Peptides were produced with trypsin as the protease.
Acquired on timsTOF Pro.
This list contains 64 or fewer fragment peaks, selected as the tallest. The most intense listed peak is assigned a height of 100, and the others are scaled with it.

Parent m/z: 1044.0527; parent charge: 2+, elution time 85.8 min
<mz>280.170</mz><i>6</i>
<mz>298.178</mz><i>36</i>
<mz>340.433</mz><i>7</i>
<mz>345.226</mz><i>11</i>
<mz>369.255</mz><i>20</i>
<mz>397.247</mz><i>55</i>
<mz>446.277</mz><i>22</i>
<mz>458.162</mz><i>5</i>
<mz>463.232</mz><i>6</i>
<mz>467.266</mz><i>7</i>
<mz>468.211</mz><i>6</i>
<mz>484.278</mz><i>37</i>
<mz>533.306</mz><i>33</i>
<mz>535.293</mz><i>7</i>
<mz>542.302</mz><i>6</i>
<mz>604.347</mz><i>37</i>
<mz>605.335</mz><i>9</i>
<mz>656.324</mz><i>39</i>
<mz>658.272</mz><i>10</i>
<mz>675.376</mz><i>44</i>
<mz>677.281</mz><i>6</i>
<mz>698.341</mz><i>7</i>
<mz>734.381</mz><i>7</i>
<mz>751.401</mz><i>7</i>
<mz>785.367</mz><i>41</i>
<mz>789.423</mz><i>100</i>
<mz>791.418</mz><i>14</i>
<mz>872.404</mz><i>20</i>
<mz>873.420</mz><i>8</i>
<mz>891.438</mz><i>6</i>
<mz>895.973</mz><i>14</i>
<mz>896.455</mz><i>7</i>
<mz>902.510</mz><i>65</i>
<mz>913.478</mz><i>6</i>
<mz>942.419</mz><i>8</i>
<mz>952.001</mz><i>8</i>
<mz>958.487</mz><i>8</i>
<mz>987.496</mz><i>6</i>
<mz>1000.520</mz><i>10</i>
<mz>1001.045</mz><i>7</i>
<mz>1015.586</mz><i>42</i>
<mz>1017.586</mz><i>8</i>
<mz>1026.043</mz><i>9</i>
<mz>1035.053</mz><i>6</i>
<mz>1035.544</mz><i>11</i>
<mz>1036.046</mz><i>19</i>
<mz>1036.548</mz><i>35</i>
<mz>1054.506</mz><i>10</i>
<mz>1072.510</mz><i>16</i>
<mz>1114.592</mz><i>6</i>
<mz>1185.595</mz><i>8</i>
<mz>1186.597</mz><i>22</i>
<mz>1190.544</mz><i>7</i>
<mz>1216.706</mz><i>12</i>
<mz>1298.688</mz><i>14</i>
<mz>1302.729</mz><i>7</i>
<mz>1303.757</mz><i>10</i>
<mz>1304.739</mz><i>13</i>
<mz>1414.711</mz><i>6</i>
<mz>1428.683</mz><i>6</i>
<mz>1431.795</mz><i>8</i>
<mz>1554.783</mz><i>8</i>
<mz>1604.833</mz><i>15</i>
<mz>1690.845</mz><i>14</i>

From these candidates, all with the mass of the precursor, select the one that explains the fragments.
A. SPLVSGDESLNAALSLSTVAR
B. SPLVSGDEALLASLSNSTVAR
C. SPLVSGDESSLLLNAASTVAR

Answer: C, SPLVSGDESSLLLNAASTVAR. Matching the b and y ions to the spectrum gives 15 for A, 15 for B and 23 for C.

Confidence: confident
Ions assigned:
| m/z | ion |
|---|---|
| 280.170 | b3-H2O+ |
| 298.178 | b3+ |
| 345.226 | y3+ |
| 397.247 | b4+ |
| 446.277 | y4+ |
| 484.278 | b5+ |
| 533.306 | y5+ |
| 604.347 | y6+ |
| 656.324 | b7+ |
| 675.376 | y7+ |
| 785.367 | b8+ |
| 789.423 | y8+ |
| 872.404 | b9+ |
| 902.510 | y9+ |
| 952.001 | y19++ |
| 1000.520 | y20++ |
| 1015.586 | y10+ |
| 1035.053 | prec-H2O++ |
| 1035.544 | prec-NH3++ |
| 1036.046 | prec-NH3++ 13C |
| 1036.548 | prec-NH3++ 13C2 |
| 1054.506 | b11-H2O+ |
| 1072.510 | b11+ |
| 1185.595 | b12+ |
| 1298.688 | b13+ |
| 1302.729 | y13+ |
| 1431.795 | y14+ |
| 1554.783 | b16+ |
| 1690.845 | y17+ |